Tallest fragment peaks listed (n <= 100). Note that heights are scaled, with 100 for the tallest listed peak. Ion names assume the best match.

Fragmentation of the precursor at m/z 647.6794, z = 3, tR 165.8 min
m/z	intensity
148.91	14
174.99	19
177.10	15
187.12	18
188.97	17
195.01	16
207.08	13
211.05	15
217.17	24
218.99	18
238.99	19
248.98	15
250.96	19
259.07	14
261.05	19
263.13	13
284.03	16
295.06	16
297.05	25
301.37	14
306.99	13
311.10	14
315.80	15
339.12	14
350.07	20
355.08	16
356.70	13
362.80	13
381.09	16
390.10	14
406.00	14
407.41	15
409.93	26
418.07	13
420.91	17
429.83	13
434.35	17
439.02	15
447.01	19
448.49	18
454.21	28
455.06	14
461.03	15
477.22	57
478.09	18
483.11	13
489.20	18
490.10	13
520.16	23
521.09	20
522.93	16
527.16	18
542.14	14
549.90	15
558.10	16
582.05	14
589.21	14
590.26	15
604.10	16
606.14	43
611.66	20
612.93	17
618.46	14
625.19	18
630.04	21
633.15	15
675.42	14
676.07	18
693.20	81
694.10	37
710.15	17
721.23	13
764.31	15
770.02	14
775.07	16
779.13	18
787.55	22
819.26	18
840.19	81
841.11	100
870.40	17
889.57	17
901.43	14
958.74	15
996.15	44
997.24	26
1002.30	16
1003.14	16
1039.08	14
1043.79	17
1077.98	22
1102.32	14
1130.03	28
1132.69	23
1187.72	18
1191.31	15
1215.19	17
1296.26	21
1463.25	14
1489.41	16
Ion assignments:
174.99  y1
390.10  y3
606.14  y5
693.20  y6
840.19  y7
996.15  y9
611.66  y11 2+
590.26  b5
259.07  y2-NH3
238.99  b4 2+ or y4 2+
477.22  y4 or b4
694.10  y6 13C
997.24  y9 13C
Rank 1: SKNFLELLGVFSESNTR
Certainty: 99%
Elemental formula: C86H137N23O28
Theoretical neutral mass: 1940.0003 Da
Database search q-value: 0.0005
Protein match: Putative major head protein (ORF122, F1D1E5)
Precursor neutral mass: 1940.016 Da

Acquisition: Species listed for the study: Vibrio cholerae O1 biovar El Tor str. N16961 and Vibrio phage ICP1_2006_E. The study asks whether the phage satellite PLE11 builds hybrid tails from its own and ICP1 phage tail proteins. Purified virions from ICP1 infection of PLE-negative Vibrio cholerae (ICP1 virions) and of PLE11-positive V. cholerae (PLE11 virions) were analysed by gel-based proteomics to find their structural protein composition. Experimental condition: strain: ICP1_2006_Dha_E deltaCRISPR deltacas2-3; material: purified ICP1 virions; genotype: PLE-negative host; treatment: infection with ICP1_2006_Dha_E deltaCRISPR deltacas2-3 at MOI 2.5. Proteins were proteolysed with trypsin. How were the spectra acquired? On Orbitrap Fusion Lumos, using HCD. Fragment tolerance: 0.5 m/z.